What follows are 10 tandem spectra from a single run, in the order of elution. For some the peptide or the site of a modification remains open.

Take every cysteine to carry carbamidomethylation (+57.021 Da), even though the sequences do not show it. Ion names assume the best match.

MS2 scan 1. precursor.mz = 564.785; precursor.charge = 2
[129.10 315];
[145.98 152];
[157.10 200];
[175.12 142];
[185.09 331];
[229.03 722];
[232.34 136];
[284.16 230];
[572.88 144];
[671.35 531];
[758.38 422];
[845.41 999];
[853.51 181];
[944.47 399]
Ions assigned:
| m/z | ion |
|---|---|
| 845.41 | y8 |
| 671.35 | y6 |
| 758.38 | y7 |
| 944.47 | y9 |
| 185.09 | b2 |
| 284.16 | b3 |
| 157.10 | a2 |
| 175.12 | y1 |
Possible peptides:
#1 SPVSSPQSSPR [near certain, 99%]
PTMs: none | Molecular formula: C46H77N15O18 | Matched intensity: 66% | Source protein: Calcium/calmodulin-dependent protein kinase kinase 2 (CAMKK2, Q96RR4) | Residues: 129-139 | Specificity: one end was not made by the enzyme

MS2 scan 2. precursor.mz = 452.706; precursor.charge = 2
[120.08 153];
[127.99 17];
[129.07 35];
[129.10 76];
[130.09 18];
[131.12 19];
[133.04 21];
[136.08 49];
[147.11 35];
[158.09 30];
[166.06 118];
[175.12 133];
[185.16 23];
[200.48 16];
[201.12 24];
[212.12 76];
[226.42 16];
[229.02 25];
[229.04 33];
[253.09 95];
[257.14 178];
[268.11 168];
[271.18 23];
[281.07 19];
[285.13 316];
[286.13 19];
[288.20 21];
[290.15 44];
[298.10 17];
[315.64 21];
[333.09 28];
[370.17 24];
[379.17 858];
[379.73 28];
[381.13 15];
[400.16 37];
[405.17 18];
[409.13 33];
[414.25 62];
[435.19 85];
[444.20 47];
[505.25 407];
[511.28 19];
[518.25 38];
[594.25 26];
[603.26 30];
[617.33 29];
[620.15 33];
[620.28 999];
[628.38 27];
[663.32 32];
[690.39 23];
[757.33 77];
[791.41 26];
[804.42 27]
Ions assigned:
| m/z | ion |
|---|---|
| 620.28 | y5 |
| 379.17 | y6^2 |
| 505.25 | y4 |
| 285.13 | b2 |
| 257.14 | a2 |
| 120.08 | imm(F) |
| 175.12 | y1 |
| 253.09 | internal HD |
| 757.33 | y6 |
| 400.16 | b3 |
| 158.09 | y1-NH3 |
| 333.09 | internal DGC |
| 370.17 | y6-H2O^2 |
| 271.18 | y2-NH3 |
| 133.04 | imm(C(cam)) |
| 288.20 | y2 |
Possible peptides:
#1 FHDGCLR [near certain, 98%]
PTMs: only the fixed ones | Molecular formula: C38H57N13O11S | Matched intensity: 70% | Source protein: PHD finger protein 24 (PHF24, Q9UPV7) | Residues: 154-160 | Specificity: one end was not made by the enzyme

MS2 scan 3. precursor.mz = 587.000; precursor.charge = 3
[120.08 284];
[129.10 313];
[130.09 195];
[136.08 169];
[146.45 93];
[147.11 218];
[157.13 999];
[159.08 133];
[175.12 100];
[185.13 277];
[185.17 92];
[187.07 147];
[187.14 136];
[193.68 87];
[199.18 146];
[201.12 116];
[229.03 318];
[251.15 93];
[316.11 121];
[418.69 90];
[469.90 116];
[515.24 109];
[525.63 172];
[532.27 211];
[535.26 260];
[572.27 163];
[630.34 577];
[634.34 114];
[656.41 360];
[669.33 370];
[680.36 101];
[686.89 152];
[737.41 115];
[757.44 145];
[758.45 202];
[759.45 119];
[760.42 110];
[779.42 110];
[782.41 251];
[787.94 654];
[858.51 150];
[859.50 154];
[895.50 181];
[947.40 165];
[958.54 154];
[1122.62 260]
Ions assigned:
| m/z | ion |
|---|---|
| 157.13 | a2 |
| 787.94 | y14^2 |
| 630.34 | y11^2 |
| 669.33 | y6 |
| 129.10 | y1-H2O |
| 185.13 | b2 |
| 1122.62 | y10 |
| 782.41 | y7 |
| 147.11 | y1 |
| 532.27 | y5 |
| 130.09 | y1-NH3 |
| 895.50 | y8 |
| 525.63 | y14^3 |
| 686.89 | y12^2 |
| 187.07 | internal EG |
| 159.08 | internal EG-CO |
| 201.12 | y2-NH3 |
| 737.41 | y13^2 |
| 779.42 | y14-NH3^2 |
| 515.24 | y5-NH3 |
| 251.15 | internal LH |
Possible peptides:
#1 AITTLHNLLLHQEGAK [near certain, 99%]
PTMs: none | Molecular formula: C78H131N23O23 | Matched intensity: 59% | Source protein: Catenin beta-1 (CTNNB1, P35222) | Residues: 255-270 | Specificity: one end was not made by the enzyme

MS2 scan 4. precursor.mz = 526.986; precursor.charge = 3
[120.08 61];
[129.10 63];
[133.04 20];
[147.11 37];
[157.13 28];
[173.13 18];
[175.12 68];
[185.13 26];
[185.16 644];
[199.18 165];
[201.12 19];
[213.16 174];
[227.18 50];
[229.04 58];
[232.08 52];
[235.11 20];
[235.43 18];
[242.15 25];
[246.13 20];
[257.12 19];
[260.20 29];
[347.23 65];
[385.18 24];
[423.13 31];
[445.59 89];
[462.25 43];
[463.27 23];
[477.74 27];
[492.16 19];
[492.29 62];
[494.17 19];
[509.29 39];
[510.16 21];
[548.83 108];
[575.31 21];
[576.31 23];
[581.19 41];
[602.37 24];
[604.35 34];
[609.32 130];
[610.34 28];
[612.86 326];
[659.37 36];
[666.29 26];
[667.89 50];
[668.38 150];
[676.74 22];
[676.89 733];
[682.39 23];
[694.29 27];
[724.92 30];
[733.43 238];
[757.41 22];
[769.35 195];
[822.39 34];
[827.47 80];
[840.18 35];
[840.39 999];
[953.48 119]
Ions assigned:
| m/z | ion |
|---|---|
| 676.89 | y11^2 |
| 612.86 | y10^2 |
| 733.43 | y12^2 |
| 199.18 | a2 |
| 668.38 | y11-NH3^2 |
| 548.83 | y9^2 |
| 827.47 | y7 |
| 175.12 | y1 |
| 492.29 | y8^2 |
| 667.89 | y11-H2O^2 |
| 227.18 | b2 |
| 604.35 | y10-NH3^2 |
| 724.92 | y12-NH3^2 |
| 602.37 | y5 |
Possible peptides:
#1 LLQQLRPQNSLLR [near certain, 99%]
PTMs: none | Molecular formula: C69H123N23O19 | Matched intensity: 38% | Source protein: PHD finger protein 24 (PHF24, Q9UPV7) | Residues: 276-288 | Specificity: one end was not made by the enzyme

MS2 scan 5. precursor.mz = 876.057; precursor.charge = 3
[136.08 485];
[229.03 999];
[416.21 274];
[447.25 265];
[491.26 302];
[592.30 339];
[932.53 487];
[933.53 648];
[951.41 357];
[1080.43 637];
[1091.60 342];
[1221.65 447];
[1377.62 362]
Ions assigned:
| m/z | ion |
|---|---|
| 1080.43 | y10 |
| 951.41 | y9 |
| 592.30 | y6 |
| 491.26 | y5 |
Possible peptides:
#1 RQILEM[+15.9949]SAEEDNLEEDDTATSGR at M+1 [toss-up, 60%]

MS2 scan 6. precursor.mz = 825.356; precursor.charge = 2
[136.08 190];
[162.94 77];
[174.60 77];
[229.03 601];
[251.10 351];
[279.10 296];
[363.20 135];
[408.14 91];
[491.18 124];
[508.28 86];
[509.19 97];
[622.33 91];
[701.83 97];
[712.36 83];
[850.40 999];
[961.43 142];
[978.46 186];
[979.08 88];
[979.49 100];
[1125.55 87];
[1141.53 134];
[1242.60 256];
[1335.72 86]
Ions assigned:
| m/z | ion |
|---|---|
| 850.40 | y7 |
| 251.10 | a2 |
| 279.10 | b2 |
| 136.08 | imm(Y) |
| 978.46 | y8 |
| 961.43 | y8-NH3 |
| 363.20 | y3 |
| 1141.53 | y9 |
| 491.18 | b4-H2O |
| 509.19 | b4 |
| 408.14 | b3 |
Possible peptides:
#1 DYETYQPFQN[+0.9840]STR [very likely, 95%]
#2 DYETYQPFQ[+0.9840]NSTR [long shot, 5%]
Same sequence; the site is what is uncertain.
PTMs: deamidation on N10 | Molecular formula: C72H100N18O27 | Matched intensity: 61% | Source protein: Catenin delta-2 (CTNND2, Q9UQB3) | Residues: 1153-1165

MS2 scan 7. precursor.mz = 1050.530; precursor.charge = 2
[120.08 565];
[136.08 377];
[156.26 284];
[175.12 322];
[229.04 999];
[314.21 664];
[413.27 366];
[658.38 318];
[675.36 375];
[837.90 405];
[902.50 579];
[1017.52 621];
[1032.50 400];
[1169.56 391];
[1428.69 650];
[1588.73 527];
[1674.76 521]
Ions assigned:
| m/z | ion |
|---|---|
| 314.21 | b3 |
| 1428.69 | y14 |
| 1017.52 | y10 |
| 902.50 | y9 |
| 1588.73 | y15 |
| 675.36 | y6 |
| 413.27 | b4 |
| 175.12 | y1 |
Possible peptides:
#1 TVLVVCGPEQN[+0.9840]GAVGLVCAR [very likely, 90%]
PTMs: deamidation on N11 | Molecular formula: C88H150N26O29S2 | Matched intensity: 49% | Source protein: YjeF N-terminal domain-containing protein 3 (YJEFN3, A6XGL0) | Residues: 119-138

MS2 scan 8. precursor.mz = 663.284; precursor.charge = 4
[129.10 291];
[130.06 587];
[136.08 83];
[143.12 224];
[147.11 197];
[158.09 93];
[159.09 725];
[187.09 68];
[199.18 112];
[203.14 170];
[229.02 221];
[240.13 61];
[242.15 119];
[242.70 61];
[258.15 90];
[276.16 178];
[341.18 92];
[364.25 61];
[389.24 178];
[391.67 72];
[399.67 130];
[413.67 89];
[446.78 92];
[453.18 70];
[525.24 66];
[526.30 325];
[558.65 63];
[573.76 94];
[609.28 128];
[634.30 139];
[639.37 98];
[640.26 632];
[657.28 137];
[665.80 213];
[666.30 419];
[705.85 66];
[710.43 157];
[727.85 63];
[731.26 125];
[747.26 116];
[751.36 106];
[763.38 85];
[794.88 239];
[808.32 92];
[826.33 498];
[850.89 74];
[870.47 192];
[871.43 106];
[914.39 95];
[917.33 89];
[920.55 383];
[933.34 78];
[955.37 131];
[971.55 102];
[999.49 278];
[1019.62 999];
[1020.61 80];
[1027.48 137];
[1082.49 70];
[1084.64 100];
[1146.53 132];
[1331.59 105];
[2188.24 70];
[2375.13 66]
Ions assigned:
| m/z | ion |
|---|---|
| 159.09 | imm(W) |
| 826.33 | b14^2 |
| 666.30 | y11^2 |
| 526.30 | y4 |
| 129.10 | y1-H2O |
| 999.49 | y8 |
| 794.88 | y14^2 |
| 147.11 | y1 |
| 276.16 | y2 |
| 389.24 | y3 |
| 710.43 | y6 |
| 634.30 | y11-CH4SO^2 |
| 1146.53 | y9 |
| 609.28 | y10^2 |
| 731.26 | b6 |
| 751.36 | y13^2 |
| 1331.59 | y11 |
| 639.37 | y5 |
| 573.76 | y9^2 |
| 341.18 | b3 |
| 258.15 | y2-H2O |
| 933.34 | b7 |
| 850.89 | y15-NH3^2 |
Possible peptides:
#1 KPDCDDW[+15.9949]ESGLNAM[+15.9949]ECALHLEK [toss-up, 60%]
#2 KP[+15.9949]DCDDWESGLNAM[+15.9949]ECALHLEK [long shot, 15%]
Same sequence; the site is what is uncertain.

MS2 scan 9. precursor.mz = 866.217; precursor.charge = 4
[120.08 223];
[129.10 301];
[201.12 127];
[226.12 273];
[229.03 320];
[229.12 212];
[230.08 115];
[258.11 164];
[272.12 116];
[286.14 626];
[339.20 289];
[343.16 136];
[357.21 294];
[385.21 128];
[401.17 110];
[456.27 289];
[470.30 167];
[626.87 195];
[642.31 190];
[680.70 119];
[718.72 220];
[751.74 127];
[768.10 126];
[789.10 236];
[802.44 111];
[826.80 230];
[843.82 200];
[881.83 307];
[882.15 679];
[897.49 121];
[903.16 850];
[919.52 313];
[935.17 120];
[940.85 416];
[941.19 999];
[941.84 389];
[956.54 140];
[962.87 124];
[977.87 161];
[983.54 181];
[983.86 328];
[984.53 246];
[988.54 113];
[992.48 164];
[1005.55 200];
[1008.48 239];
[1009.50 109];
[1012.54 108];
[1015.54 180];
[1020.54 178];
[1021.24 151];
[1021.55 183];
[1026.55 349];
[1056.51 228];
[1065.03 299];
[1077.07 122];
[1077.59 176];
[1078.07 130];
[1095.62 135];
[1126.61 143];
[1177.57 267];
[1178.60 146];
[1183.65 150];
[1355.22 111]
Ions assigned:
| m/z | ion |
|---|---|
| 286.14 | b3 |
| 1026.55 | y9 |
| 357.21 | a4 |
| 456.27 | y8^2 |
| 789.10 | y21^3 |
| 826.80 | y22^3 |
| 229.12 | b2 |
| 626.87 | y11^2 |
| 642.31 | b6 |
| 1020.54 | y18^2 |
| 1126.61 | y20^2 |
| 385.21 | b4 |
| 201.12 | a2 |
| 1077.07 | y19^2 |
| 680.70 | y18^3 |
| 272.12 | internal DGV |
| 988.54 | y18-CH4SO^2 |
| 802.44 | y14-NH3^2 |
| 401.17 | internal DGVE |
Possible peptides:
#1 IDGVEQLNNILVIGM[+15.9949]TNRPDLIDEALLRPGR at M+1 [long shot, 35%]
#2 IDGVEQLNN[+0.9840]ILVIGM[+15.9949]TNRPDLIDEALLRPGR [long shot, 25%]
#3 IDGVEQLN[+0.9840]NILVIGM[+15.9949]TNRPDLIDEALLRPGR [long shot, 25%]

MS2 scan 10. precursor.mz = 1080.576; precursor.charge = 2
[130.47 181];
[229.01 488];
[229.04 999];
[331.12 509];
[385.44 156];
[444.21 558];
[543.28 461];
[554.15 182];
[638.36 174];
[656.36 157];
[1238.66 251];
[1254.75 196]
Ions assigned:
| m/z | ion |
|---|---|
| 444.21 | b4 |
| 331.12 | b3 |
| 543.28 | b5 |
| 638.36 | b6-H2O |
| 656.36 | b6 |
Possible peptides:
#1 SNEIVLPASGLVETELQLTF [toss-up, 60%]

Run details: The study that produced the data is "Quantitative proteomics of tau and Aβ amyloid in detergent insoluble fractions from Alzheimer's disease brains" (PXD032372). In terms of species, the sample is from Homo sapiens. Sample conditions: material: frontal cortex; clinical group: Alzheimer's disease. The proteins had been digested by trypsin. Setup: Orbitrap Eclipse, HCD.